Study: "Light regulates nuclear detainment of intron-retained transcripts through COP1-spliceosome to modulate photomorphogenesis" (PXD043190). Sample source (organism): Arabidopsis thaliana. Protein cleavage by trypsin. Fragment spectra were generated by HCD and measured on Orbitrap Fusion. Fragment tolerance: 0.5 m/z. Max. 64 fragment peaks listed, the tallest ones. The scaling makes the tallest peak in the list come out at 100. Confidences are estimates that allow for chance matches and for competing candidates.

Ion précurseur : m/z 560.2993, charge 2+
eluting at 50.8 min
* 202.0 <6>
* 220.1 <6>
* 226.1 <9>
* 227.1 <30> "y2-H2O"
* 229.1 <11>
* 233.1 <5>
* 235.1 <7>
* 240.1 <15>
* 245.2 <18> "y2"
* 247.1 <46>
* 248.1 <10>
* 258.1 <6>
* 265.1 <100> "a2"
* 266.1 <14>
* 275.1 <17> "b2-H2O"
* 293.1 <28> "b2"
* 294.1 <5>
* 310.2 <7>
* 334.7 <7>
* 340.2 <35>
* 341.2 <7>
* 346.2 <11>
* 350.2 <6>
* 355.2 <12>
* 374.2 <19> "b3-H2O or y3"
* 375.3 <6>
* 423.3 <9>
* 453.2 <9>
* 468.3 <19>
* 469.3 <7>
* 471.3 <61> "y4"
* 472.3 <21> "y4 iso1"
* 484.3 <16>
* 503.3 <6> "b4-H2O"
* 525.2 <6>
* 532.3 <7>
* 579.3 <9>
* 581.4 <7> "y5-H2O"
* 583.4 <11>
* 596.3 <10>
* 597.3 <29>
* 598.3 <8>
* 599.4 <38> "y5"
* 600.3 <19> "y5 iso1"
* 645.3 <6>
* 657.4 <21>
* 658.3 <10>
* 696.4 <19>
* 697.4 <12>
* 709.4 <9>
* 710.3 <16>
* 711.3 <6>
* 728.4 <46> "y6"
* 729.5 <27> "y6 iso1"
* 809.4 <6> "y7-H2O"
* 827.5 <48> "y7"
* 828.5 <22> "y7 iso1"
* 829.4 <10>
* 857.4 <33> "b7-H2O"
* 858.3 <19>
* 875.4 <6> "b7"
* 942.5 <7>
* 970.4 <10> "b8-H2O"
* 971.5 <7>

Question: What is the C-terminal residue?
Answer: Leucine or isoleucine (L/I)

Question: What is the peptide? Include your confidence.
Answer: EYVEKPELL
Confidence: 0.99

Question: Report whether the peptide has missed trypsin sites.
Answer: Zero missed sites.

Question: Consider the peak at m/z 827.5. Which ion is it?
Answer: m/z 827.5 is y7: the last 7 residues (VEKPELL), charge 1+.